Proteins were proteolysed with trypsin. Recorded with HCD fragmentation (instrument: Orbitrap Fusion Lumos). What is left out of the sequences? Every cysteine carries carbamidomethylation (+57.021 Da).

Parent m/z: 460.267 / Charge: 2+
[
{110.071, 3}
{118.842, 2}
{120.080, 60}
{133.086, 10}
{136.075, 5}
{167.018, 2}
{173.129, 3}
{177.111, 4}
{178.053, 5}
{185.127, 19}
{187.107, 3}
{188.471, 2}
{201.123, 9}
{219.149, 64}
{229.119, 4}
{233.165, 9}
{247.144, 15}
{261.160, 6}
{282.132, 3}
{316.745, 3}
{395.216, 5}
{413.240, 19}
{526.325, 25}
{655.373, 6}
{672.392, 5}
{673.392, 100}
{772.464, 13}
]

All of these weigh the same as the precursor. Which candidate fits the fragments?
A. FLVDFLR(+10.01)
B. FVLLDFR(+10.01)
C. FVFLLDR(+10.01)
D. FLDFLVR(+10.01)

The answer is C. Number of matched b and y ions: 3 for A, 4 for B, 6 for C and 3 for D.

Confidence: very high
Fragment ions:
- immonium F, 120.080
- y(1)+, 185.127
- int(LD-CO), 201.123
- a(2)+, 219.149
- int(LD), 229.119
- int(FL-CO), 233.165
- b(2)+, 247.144
- int(FL), 261.160
- y(3)+, 413.240
- y(4)+, 526.325
- y(5)-H2O+, 655.373
- y(5)+, 673.392
- y(6)+, 772.464